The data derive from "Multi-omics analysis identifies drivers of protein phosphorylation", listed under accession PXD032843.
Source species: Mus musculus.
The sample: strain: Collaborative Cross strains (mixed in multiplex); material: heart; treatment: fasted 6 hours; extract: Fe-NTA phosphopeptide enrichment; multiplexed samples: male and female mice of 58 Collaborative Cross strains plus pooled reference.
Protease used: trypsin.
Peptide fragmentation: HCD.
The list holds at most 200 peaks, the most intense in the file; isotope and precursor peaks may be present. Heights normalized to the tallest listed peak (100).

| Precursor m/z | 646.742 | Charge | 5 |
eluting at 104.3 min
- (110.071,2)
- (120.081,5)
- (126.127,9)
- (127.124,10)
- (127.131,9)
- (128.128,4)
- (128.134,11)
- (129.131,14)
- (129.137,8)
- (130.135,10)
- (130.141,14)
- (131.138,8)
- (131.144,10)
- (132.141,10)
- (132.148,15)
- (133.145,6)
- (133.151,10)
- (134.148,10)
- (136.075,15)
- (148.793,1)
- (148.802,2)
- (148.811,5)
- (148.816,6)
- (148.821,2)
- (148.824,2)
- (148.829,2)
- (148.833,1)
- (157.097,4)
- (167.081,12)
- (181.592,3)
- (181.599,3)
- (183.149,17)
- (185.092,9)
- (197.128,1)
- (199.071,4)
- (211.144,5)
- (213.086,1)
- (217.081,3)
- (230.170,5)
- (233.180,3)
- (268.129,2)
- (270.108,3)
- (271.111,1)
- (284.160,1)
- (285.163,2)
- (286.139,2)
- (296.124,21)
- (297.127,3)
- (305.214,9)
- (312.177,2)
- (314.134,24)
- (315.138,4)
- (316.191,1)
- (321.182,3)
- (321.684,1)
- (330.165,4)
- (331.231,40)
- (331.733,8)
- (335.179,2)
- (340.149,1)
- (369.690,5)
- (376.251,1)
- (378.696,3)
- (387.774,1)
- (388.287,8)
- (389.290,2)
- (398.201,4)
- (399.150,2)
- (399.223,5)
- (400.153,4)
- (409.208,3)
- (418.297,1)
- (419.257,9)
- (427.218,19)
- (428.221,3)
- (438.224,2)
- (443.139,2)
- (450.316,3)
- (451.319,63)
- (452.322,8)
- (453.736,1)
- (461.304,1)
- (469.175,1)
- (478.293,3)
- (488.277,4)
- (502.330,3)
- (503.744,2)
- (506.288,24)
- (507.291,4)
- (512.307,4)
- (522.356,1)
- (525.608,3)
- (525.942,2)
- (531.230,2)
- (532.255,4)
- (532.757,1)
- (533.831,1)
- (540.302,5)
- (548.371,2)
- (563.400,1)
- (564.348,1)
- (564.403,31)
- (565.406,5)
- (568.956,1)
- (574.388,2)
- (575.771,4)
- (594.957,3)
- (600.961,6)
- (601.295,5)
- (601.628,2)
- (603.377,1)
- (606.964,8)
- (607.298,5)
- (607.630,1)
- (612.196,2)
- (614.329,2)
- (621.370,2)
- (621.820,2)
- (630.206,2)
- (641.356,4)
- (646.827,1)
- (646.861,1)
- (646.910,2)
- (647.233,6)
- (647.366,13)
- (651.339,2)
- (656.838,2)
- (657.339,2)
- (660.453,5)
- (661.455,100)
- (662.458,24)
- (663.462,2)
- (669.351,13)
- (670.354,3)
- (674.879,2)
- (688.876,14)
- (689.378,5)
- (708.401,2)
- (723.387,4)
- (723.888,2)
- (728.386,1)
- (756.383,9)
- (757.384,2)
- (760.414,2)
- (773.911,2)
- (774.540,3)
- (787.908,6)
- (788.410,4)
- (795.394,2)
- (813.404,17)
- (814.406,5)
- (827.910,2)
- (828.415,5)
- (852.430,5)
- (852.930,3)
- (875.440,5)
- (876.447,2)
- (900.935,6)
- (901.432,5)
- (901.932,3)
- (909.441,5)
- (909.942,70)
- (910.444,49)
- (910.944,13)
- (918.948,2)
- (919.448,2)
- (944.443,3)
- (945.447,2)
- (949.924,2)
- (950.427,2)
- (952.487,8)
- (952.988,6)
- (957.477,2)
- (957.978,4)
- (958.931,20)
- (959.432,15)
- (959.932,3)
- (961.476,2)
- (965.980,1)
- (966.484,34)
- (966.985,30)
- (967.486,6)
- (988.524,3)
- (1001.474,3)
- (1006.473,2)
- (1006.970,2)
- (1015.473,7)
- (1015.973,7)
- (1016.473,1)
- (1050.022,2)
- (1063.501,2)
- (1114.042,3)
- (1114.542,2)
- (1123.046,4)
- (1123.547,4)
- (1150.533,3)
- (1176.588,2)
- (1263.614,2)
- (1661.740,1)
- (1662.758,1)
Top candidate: [TMTpro]-NSYSGMK[TMTpro]S[Phospho]EEDIPSELIPLK[TMTpro]
ID confidence: 0.99
PTMs: a TMTpro tag on the N-terminus, a TMTpro tag on K7, phosphorylation on S8 and a TMTpro tag on K20 | Theoretical neutral mass: 3228.6811 Da | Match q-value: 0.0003 | Source protein: Coagulation factor V (F5, O88783) | Protein positions: 896-915 | Protein's organism: Mus musculus | Neutral mass: 3228.674 Da
Peak annotations:
126.127	reporter ion
127.124	reporter ion
127.131	reporter ion
128.128	reporter ion
128.134	reporter ion
129.131	reporter ion
129.137	reporter ion
130.135	reporter ion
130.141	reporter ion
131.138	reporter ion
131.144	reporter ion
132.141	reporter ion
132.148	reporter ion
133.145	reporter ion
133.151	reporter ion
134.148	reporter ion
136.075	immonium Y
157.097	internal PS-CO
167.081	internal PS-H2O
183.149	internal IP-CO
185.092	internal PS
199.071	internal SE-H2O
211.144	internal IP
217.081	internal SE
296.124	internal PSE-H2O
297.127	internal PSE-H2O isotope
305.214	tag ion
314.134	internal PSE
315.138	internal PSE isotope
330.165	internal SEL
331.231	y3^2
331.733	y3^2 isotope
387.774	y4^2
419.257	b1
427.218	internal IPSE
428.221	internal IPSE isotope
451.319	y1
452.322	y1 isotope
478.293	a2
488.277	b2-H2O
506.288	b2
507.291	b2 isotope
540.302	internal PSELI
564.348	internal MK[TMTpro]
564.403	y2
565.406	y2 isotope
621.370	internal GMK[TMTpro]
641.356	a3
651.339	b3-H2O
661.455	y3
662.458	y3 isotope
663.462	y3 2nd isotope
669.351	b3
670.354	b3 isotope
688.876	b7^2
689.378	b7^2 isotope
708.401	internal SGMK[TMTpro]
723.387	b8-H3PO4^2
723.888	b8-H3PO4^2 isotope
728.386	a4
756.383	b4
757.384	b4 isotope
774.540	y4
787.908	b9-H3PO4^2
788.410	b9-H3PO4^2 isotope
795.394	b5-H2O
813.404	b5
814.406	b5 isotope
852.430	b10-H3PO4^2
852.930	b10-H3PO4^2 isotope
909.942	b11-H3PO4^2
910.444	b11-H3PO4^2 isotope
910.944	b11-H3PO4^2 2nd isotope
944.443	b6
945.447	b6 isotope
949.924	b11-H2O^2
950.427	b11-H2O^2 isotope
958.931	b11^2
959.432	b11^2 isotope
959.932	b11^2 2nd isotope
966.484	b12-H3PO4^2
966.985	b12-H3PO4^2 isotope
967.486	b12-H3PO4^2 2nd isotope
1006.473	b12-H2O^2
1006.970	b12-H2O^2 isotope
1015.473	b12^2
1015.973	b12^2 isotope
1016.473	b12^2 2nd isotope
1123.046	b15-H3PO4^2
1123.547	b15-H3PO4^2 isotope